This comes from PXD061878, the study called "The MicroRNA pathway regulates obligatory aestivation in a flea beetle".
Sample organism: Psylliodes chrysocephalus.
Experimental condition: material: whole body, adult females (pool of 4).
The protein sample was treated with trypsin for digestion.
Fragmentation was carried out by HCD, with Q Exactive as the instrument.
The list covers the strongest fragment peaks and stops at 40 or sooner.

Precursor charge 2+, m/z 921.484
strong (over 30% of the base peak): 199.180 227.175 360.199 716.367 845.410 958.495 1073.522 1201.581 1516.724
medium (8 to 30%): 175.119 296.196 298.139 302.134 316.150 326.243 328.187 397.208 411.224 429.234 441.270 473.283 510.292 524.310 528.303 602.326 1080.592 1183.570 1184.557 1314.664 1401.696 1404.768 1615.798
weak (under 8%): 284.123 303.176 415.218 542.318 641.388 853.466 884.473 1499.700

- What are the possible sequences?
  1) LLVDSLQDLENELGQR, near certain

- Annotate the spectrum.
  175.119: y1; 199.180: a2; 227.175: b2; 284.123: VDS-H2O internal; 298.139: DSL-H2O internal; 302.134: VDS internal; 303.176: y2; 316.150: DSL internal; 326.243: b3; 328.187: LVD internal; 360.199: y3; 415.218: LVDS internal; 441.270: b4; 473.283: y4; 510.292: b5-H2O; 528.303: b5; 602.326: y5; 641.388: b6; 716.367: y6; 845.410: y7; 884.473: b8; 958.495: y8; 1073.522: y9; 1183.570: y10-H2O; 1184.557: y10-NH3; 1201.581: y10; 1314.664: y11; 1401.696: y12; 1499.700: y13-NH3; 1516.724: y13; 1615.798: y14